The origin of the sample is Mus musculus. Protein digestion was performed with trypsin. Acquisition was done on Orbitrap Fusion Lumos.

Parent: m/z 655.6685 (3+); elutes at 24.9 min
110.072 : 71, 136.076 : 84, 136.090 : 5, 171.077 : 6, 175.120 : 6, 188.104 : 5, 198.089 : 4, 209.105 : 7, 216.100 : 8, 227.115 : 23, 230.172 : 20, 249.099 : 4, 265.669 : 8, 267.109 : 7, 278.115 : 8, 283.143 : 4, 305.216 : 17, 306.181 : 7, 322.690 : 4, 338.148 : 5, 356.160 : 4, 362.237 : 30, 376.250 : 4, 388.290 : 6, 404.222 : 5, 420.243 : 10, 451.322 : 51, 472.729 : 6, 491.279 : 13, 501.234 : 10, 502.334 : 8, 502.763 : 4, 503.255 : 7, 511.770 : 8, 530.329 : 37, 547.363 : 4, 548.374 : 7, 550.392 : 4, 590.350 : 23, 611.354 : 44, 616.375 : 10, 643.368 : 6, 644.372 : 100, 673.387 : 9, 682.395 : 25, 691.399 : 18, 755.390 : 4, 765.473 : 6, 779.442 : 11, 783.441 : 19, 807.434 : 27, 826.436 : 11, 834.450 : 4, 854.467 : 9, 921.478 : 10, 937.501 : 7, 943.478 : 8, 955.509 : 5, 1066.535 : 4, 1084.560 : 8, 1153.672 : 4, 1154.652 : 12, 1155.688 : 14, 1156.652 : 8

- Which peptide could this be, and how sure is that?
  1. (tmtpro)-GPANYNTC(cam)TAC(cam)K(tmtpro) (prob. 99%)

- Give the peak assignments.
  451.322 -> y1+ +K(tmtpro); 611.354 -> y2+ +C(cam); 306.181 -> y2++; 682.395 -> y3+ +A; 783.441 -> y4+ +T; 943.478 -> y5+ +C(cam); 362.237 -> b1+ +(tmtpro)-G; 530.329 -> b3+ +PA; 644.372 -> b4+ +N; 807.434 -> b5+ +Y; 921.478 -> b6+ +N; 502.334 -> a3+; 616.375 -> a4+; 779.442 -> a5+; 188.104 -> internal NT-CO; 198.089 -> internal NT-H2O; 216.100 -> internal NT; 278.115 -> internal NY; 283.143 -> internal PAN; 136.076 -> imm. Y; 305.216 -> tag ion

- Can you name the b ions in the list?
  b1, b3, b4, b5 and b6.

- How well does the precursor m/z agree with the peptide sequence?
  Theory gives m/z 655.6653; the error is then +4.9 ppm.

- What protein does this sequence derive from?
  Protein bassoon (Bsn, O88737), residues 477 to 488.

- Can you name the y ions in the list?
  y1, y2, y3, y4 and y5.